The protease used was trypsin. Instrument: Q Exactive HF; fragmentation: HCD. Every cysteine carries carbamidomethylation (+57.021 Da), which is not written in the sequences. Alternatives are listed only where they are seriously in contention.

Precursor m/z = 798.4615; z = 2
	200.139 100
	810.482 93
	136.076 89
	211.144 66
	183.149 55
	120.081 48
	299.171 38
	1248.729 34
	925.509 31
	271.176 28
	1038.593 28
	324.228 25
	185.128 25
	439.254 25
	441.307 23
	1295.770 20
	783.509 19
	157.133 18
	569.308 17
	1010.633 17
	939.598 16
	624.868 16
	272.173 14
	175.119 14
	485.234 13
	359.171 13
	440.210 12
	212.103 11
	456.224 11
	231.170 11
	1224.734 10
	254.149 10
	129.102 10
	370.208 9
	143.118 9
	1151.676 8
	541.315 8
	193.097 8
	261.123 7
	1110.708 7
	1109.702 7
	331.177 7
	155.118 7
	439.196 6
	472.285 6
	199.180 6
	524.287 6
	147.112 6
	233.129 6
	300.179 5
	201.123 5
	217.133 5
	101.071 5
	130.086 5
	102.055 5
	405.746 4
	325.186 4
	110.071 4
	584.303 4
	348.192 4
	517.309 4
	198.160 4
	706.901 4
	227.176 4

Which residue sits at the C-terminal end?
That is arginine (R).

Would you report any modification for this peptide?
None to report.

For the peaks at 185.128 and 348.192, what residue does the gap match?
The gap equals 163.064 and corresponds to tyrosine (Y), which has a residue mass of 163.063.

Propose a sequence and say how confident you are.
ALYPLLDPLQSLPR, confident

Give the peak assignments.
[(101.071, "imm. Q"), (136.076, "imm. Y"), (157.133, "a2"), (175.119, "y1"), (185.128, "b2"), (272.173, "y2"), (324.228, "PLL internal"), (348.192, "b3"), (405.746, "y7 2+"), (439.254, "PLLD internal"), (472.285, "y4"), (624.868, "y11 2+"), (810.482, "y7"), (925.509, "y8"), (1038.593, "y9"), (1151.676, "y10"), (1248.729, "y11")]

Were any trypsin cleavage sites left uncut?
None were missed.

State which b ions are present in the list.
b2 and b3.

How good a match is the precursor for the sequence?
m/z (calc) = 798.4614; error = +0.1 ppm.